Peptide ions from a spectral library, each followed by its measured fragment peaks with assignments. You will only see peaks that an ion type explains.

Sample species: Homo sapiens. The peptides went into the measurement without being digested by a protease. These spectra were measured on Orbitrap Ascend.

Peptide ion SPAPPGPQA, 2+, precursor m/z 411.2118
	141.10  57 = int PA-CO
	157.10  114 = a2+
	169.10  66 = int PA
	185.09  96 = b2+
	200.10  71 = y2-H2O+
	201.09  137 = y2-NH3+
	226.12  185 = int PQ
	238.12  99 = b3-H2O+
	252.13  270 = int PPG
	256.13  92 = b3+
	298.14  146 = y3-NH3+
	323.17  54 = int APPG
	353.18  81 = b4+
	363.20  71 = int PAPP
	420.22  64 = int PAPPG
	469.24  49 = y5+
	477.25  84 = int PPGPQ
	479.26  135 = a6+
	489.25  156 = b6-H2O+
	507.26  999 = b6+
	566.29  145 = y6+
	576.31  77 = a7+
	604.31  91 = b7+
	732.37  102 = b8+
ID confidence: very high

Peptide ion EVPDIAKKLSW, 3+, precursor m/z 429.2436
	159.09  110 = imm. W
	201.12  303 = a2+
	292.13  70 = y2+
	661.40  119 = y5+
	732.44  151 = y6+
	845.52  110 = y7+
	960.55  153 = y8+
	1057.61  999 = y9+
ID confidence: very high